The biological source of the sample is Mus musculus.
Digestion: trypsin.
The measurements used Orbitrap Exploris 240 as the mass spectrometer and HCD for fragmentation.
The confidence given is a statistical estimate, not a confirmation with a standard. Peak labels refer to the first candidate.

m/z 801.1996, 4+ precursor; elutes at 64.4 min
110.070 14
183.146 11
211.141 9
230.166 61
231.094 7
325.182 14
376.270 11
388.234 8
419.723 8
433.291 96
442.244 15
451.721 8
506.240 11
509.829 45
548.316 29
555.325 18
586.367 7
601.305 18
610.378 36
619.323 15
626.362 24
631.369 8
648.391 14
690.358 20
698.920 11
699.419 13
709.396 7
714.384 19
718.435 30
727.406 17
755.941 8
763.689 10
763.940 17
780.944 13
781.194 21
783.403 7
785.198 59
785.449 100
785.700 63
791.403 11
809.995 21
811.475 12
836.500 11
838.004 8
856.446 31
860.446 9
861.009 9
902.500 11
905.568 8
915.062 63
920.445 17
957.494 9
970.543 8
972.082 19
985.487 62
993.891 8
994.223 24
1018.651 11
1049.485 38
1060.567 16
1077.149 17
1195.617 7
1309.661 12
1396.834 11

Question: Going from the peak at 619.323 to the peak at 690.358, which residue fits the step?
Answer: gap=71.035; residue=alanine (A); residue mass=71.037

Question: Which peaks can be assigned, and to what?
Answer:
376.27,y1 +K(tmt)
433.29,y2 +G
548.32,y3 +N(deam)
905.57,y4 +K(tmt)
1018.65,y5 +I
509.83,y5^2
631.37,y7^2 +QD
810.00,y8^2 +K(tmt)
915.06,y10^2 +PI
610.38,y10^3
972.08,y11^2 +N
648.39,y11^3
1077.15,y13^2 +PL
718.44,y13^3
506.24,b2 +(tmt)-M(ox)E
619.32,b3 +I
690.36,b4 +A
791.40,b5 +T
920.45,b6 +E
1049.49,b7 +E
442.24,b2-64
555.33,b3-64
626.36,b4-64
727.41,b5-64
856.45,b6-64
985.49,b7-64
1195.62,b9-64
1309.66,b10-64
785.20,prec-64^4
325.18,PLN internal
586.37,DIK(tmt) internal
811.48,PIK(tmt)QD internal
230.17,whole tag
785.45,prec-64^4 isotope
785.70,prec-64^4 2nd isotope

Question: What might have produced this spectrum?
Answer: (tmt)-M(ox)EIATEEPLNPIK(tmt)QDIK(tmt)N(deam)GK(tmt) [99%]

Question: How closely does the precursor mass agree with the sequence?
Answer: From the calculated m/z, 801.2107, an error of -13.9 ppm follows.